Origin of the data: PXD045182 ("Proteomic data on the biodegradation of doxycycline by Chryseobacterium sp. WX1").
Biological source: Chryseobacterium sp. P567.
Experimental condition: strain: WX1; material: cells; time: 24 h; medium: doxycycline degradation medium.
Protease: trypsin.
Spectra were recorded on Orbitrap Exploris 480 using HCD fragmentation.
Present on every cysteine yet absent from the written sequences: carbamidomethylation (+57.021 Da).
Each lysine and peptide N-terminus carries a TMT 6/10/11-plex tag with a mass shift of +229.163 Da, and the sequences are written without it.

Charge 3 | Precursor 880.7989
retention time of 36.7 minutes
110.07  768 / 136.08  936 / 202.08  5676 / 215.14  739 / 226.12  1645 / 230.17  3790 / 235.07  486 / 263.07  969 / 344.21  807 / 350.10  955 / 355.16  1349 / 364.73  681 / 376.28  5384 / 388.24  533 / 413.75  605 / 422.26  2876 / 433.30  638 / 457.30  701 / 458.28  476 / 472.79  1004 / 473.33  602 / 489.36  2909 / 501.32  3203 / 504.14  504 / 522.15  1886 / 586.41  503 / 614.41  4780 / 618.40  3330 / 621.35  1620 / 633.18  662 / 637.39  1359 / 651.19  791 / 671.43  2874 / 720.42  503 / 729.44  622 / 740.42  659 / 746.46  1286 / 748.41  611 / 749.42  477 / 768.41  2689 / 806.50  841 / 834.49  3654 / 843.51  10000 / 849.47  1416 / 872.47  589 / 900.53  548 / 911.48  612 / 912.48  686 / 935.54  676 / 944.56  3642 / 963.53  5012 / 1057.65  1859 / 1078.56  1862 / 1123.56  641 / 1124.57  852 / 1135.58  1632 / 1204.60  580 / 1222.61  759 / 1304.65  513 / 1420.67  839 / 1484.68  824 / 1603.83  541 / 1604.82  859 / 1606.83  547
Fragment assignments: y1+ at 376.28, y2+ at 489.36, y3+ at 618.40, y4+ at 746.46, y5+ at 843.51, y5++ at 422.26, y6+ at 944.56, y6++ at 472.79, y7+ at 1057.65, b2+ at 388.24, b3+ at 501.32, b4+ at 614.41, b5+ at 671.43, b6+ at 834.49, b7+ at 963.53, b8+ at 1078.56, b9+ at 1135.58, b10+ at 1222.61, b12+ at 1484.68, y4-NH3+ at 729.44, y4-H2O++ at 364.73, y5-NH3++ at 413.75, b10-H2O+ at 1204.60, b12-CH4SO+ at 1420.67, a3+ at 473.33, a4+ at 586.41, a6+ at 806.50, a7+ at 935.54, int. IT at 215.14, int. PQ at 226.12, int. SM(+15.99) at 235.07, int. M(+15.99)D at 263.07, int. SM(+15.99)D at 350.10, int. PQE at 355.16, imm. Y at 136.08, whole tag at 230.17
Match: TGLIGYEN(+0.98)GSM(+15.99)DVITPQEIK
Match confidence: 0.99
Mods: deamidation on N8 and oxidation on M11; Formula: C110[13C]8H192N24[15N]2O39S; Mass error: -0.8 ppm; Matched intensity: 72%; Cleavages seen: 17 of 19; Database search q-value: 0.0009; Protein match: T9SS type A sorting domain-containing protein (EU348_14810, A0A411DPX4); Neutral mass: 2639.375 Da; Residues whose order the peaks leave open: T1-G2, M11-D12